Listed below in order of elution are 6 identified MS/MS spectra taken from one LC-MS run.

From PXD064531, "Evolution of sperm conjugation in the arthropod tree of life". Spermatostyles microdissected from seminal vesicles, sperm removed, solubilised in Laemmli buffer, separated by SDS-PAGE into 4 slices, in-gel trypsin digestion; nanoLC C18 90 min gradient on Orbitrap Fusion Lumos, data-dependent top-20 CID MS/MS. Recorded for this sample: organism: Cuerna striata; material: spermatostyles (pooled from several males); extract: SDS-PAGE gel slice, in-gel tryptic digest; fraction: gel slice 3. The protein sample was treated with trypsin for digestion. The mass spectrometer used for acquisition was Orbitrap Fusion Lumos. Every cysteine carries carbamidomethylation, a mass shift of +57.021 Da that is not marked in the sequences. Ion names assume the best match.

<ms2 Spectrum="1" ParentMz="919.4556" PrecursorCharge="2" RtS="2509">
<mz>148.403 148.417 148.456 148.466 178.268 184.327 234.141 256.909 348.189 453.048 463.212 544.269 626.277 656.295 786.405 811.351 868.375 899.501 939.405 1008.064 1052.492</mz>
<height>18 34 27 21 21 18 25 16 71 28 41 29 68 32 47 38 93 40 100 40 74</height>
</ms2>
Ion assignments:
mz,ion
234.141,y2 +SK
348.189,y3 +N
463.212,y4 +D
626.277,y5 +Y
811.351,y7 +GQ
868.375,y8 +G
939.405,y9 +A
1052.492,y10 +I
786.405,b7
899.501,b8 +I
656.295,b6-NH3
Peptide candidates: {"KNSNTQIIAGGQYDNSK": "confident, 99%"}
Precursor neutral mass: 1836.897 Da

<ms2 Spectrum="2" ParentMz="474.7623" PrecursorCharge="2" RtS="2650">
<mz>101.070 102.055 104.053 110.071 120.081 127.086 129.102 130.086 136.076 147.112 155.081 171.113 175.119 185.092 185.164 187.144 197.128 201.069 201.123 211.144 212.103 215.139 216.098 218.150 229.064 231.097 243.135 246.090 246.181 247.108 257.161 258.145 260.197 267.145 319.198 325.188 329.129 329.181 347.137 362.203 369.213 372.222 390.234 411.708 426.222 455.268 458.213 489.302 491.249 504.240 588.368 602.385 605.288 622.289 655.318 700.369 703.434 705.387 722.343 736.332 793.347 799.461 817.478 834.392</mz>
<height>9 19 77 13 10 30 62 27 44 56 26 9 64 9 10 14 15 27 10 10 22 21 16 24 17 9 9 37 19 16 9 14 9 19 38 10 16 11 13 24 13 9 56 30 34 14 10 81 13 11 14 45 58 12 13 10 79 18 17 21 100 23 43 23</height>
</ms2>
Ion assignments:
mz,ion
147.112,y1 +K
218.150,y2 +A
319.198,y3 +T
390.234,y4 +A
489.302,y5 +V
602.385,y6 +L
703.434,y7 +T
817.478,y8 +N
246.090,b2 +MN
347.137,b3 +T
129.102,y1-H2O
130.086,y1-NH3
201.123,y2-NH3
372.222,y4-H2O
799.461,y8-H2O
229.064,b2-NH3
329.129,b3-H2O
329.181,int NTL
104.053,Imm-M
Peptide candidates: {"MNTLVATAK": "confident, 99%"}
Precursor neutral mass: 947.510 Da

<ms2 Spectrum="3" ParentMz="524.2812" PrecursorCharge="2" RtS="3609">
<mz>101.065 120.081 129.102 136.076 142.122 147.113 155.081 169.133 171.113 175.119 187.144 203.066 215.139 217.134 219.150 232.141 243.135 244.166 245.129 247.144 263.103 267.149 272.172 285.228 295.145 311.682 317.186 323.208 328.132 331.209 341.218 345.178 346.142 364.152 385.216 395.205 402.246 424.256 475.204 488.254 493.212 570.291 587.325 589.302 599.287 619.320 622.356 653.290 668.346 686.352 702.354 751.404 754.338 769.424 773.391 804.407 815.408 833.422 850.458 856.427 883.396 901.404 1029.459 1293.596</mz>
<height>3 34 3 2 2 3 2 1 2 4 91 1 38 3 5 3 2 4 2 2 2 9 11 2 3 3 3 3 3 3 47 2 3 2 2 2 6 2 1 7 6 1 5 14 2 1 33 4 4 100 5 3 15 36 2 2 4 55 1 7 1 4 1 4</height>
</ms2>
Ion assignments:
mz,ion
147.113,y1 +K
244.166,y2 +P
341.218,y3 +P
488.254,y4 +M[Oxidation]
589.302,y5 +T
686.352,y6 +P
833.422,y7 +F
215.139,b2 +TI
129.102,y1-H2O
323.208,y3-H2O
424.256,y4-CH4SO
622.356,y6-CH4SO
668.346,y6-H2O
769.424,y7-CH4SO
815.408,y7-H2O
187.144,a2
217.134,int FP-CO
245.129,int FP
328.132,int PTM[Oxidation]-H2O
346.142,int PTM[Oxidation]
493.212,int FPTM[Oxidation]
120.081,Imm-F
Peptide candidates: {"TIFPTM[Oxidation]PPK": "confident, 99%"}
Precursor neutral mass: 1046.548 Da

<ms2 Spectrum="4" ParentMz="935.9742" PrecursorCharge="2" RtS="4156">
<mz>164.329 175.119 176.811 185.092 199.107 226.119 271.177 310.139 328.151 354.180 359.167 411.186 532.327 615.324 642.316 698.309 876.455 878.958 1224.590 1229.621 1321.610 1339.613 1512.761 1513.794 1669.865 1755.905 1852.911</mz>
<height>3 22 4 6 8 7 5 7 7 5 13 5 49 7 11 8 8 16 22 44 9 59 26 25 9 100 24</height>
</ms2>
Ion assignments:
mz,ion
175.119,y1 +R
532.327,y4 +IML
876.455,y8
1229.621,y11 +PQQ
1512.761,y14 +PSV
1755.905,y16 +SR
359.167,b3 +DSR
642.316,b6 +PSV
1224.590,b12
1339.613,b13 +D
271.177,y2-NH3
1321.610,b13-H2O
185.092,int PS
226.119,int PQ
Peptide candidates: {"DSRPSVPQQSAADIMLR": "fairly confident, 90%"}
Precursor neutral mass: 1869.934 Da

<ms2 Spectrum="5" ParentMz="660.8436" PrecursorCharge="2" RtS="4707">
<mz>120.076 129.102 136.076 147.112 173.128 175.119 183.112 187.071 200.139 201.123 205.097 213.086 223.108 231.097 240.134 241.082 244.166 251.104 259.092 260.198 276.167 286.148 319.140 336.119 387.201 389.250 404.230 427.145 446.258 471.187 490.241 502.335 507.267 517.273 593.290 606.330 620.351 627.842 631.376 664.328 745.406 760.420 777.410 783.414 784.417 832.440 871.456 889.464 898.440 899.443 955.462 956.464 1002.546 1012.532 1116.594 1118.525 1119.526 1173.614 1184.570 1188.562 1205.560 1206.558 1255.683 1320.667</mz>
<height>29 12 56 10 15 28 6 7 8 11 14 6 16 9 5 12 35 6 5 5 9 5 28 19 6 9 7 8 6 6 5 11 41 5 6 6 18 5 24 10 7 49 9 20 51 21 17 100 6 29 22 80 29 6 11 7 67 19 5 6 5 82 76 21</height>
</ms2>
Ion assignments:
mz,ion
175.119,y1 +R
276.167,y2 +T
389.250,y3 +I
502.335,y4 +I
631.376,y5 +E
760.420,y6 +E
889.464,y7 +E
1002.546,y8 +I
1116.594,y9 +N
1173.614,y10 +G
205.097,b2 +FG
319.140,b3 +N
871.456,y7-H2O
Peptide candidates: {"FGNIEEEIITR": "confident, 99%"}
Precursor neutral mass: 1319.673 Da

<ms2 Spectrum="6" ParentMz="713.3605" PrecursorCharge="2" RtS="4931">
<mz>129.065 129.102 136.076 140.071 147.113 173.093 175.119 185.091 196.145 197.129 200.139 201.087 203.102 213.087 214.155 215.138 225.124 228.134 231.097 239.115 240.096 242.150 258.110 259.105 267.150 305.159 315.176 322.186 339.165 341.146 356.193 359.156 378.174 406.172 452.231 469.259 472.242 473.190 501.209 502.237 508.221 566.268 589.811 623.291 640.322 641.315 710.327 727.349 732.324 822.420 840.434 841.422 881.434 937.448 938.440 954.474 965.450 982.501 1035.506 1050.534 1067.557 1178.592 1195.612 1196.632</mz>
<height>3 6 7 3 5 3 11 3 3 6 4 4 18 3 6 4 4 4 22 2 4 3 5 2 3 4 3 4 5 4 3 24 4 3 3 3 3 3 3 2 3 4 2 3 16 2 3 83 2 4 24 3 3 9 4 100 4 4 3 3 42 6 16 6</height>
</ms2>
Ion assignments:
mz,ion
175.119,y1 +R
322.186,y2 +F
469.259,y3 +F
640.322,y5 +GN
727.349,y6 +S
840.434,y7 +I
954.474,y8 +N
1067.557,y9 +I
1195.612,y10 +Q
231.097,b2 +TE
359.156,b3 +Q
472.242,b4 +I
305.159,y2-NH3
452.231,y3-NH3
566.268,y4-NH3
623.291,y5-NH3
710.327,y6-NH3
822.420,y7-H2O
937.448,y8-NH3
1050.534,y9-NH3
1178.592,y10-NH3
213.087,b2-H2O
341.146,b3-H2O
203.102,a2
200.139,int IN-CO
214.155,int QI-CO
228.134,int IN
240.096,int EQ-H2O
242.150,int QI
258.110,int EQ
259.105,int SGN
356.193,int QIN
406.172,int SGNF
Peptide candidates: {"TEQINISGNFFR": "confident, 99%"}
Precursor neutral mass: 1424.706 Da